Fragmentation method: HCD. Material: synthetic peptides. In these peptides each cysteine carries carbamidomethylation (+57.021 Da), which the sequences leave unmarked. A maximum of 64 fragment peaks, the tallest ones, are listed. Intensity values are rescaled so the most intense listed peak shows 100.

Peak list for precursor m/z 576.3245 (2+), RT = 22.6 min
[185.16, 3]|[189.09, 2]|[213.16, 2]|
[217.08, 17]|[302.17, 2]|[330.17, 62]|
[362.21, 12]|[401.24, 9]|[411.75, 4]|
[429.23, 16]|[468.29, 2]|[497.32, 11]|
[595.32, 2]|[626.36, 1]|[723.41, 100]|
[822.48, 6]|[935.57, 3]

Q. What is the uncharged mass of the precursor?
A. It comes to 1150.634 Da, via (m/z − 1.00728) × 2.

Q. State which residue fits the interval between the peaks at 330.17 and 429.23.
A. A residue mass of 99.07, that of valine (V), matches the observed gap of 99.06.

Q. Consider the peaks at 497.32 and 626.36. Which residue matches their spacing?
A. A residue mass of 129.04, that of glutamate (E), matches the observed gap of 129.04.

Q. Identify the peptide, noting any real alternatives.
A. SELVPEPRPK
ID confidence: 99%

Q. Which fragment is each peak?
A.
185.16 → int LV-CO
189.09 → a2
213.16 → int LV
217.08 → b2
302.17 → a3
330.17 → b3
362.21 → y6++
401.24 → a4
411.75 → y7++
429.23 → b4
468.29 → y8++
497.32 → y4
626.36 → y5
723.41 → y6
822.48 → y7
935.57 → y8

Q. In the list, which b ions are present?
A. b2, b3 and b4.

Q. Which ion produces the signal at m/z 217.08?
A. At m/z 217.08 the ion is b2, which denotes the first 2 residues (SE), charge 1+.

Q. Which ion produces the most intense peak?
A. The peak at m/z 723.41 belongs to y6, i.e. the last 6 residues (PEPRPK), charge 1+.